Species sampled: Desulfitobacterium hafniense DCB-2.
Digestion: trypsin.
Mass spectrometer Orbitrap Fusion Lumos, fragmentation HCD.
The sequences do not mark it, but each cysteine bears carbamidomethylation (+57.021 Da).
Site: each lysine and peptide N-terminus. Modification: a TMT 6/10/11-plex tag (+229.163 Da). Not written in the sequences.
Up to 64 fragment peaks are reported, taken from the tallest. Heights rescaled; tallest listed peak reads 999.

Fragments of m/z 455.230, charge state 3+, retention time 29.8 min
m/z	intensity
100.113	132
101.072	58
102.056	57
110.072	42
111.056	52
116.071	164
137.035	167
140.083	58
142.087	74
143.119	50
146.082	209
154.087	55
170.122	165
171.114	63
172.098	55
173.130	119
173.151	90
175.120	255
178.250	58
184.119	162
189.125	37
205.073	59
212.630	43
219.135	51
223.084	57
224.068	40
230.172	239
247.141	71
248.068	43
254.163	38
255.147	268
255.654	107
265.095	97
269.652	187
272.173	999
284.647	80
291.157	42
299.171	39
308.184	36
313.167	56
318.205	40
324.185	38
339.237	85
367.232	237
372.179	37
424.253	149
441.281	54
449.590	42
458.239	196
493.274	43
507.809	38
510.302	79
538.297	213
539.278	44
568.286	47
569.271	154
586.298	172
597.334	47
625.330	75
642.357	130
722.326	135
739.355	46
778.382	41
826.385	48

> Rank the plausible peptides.
HGNSH[Oxidation]QGEPR (90%)

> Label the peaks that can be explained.
- Q immonium, 101.072
- E immonium, 102.056
- H immonium, 110.072
- y1, 175.120
- b1²⁺, 184.119
- b2²⁺, 212.630
- tag ion, 230.172
- y2-H2O, 254.163
- y2-NH3, 255.147
- b3²⁺, 269.652
- y2, 272.173
- y5-H2O²⁺, 284.647
- b4²⁺, 313.167
- a1, 339.237
- b1, 367.232
- b2, 424.253
- y4, 458.239
- a3, 510.302
- b3, 538.297
- y5-H2O, 568.286
- y5-NH3, 569.271
- y5, 586.298
- a4, 597.334
- b4, 625.330
- y6-NH3, 722.326
- y6, 739.355
- b5, 778.382
- y7, 826.385